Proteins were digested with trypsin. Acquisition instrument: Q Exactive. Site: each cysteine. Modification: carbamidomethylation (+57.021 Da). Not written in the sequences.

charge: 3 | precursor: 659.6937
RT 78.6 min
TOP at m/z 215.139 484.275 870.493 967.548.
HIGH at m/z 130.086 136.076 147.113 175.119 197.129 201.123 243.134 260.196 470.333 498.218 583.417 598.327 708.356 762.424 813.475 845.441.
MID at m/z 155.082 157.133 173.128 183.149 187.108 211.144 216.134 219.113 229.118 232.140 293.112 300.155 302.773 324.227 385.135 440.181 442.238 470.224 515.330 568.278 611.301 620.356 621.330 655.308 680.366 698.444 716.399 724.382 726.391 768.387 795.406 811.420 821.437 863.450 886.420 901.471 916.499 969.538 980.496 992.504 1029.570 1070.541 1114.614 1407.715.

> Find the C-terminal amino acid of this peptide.
Lysine (K).

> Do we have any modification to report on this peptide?
No modification to report.

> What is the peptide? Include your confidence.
{"ELLSKYEFPGDDLPIIK": "99%"}

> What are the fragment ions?
y1-NH3 at 130.086; imm(Y) at 136.076; y1 at 147.113; internal PG at 155.082; internal LS-CO at 173.128; internal LP-CO at 183.149; internal LS at 201.123; internal LP at 211.144; a2 at 215.139; internal SK at 216.134; internal DL at 229.118; b2 at 243.134; y2 at 260.196; internal YE at 293.112; internal LPI at 324.227; internal PGDD at 385.135; internal YEF at 440.181; y4 at 470.333; y9++ at 484.275; internal PGDDL at 498.218; internal KYEF at 568.278; y5 at 583.417; y6 at 698.444; b6-H2O at 716.399; y14++ at 811.420; y7 at 813.475; b7-H2O at 845.441; b7 at 863.450; y8 at 870.493; y9 at 967.548; b8-H2O at 992.504; y10 at 1114.614

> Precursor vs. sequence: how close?
The theoretical value, m/z 659.6908, yields a relative error of +4.4 ppm.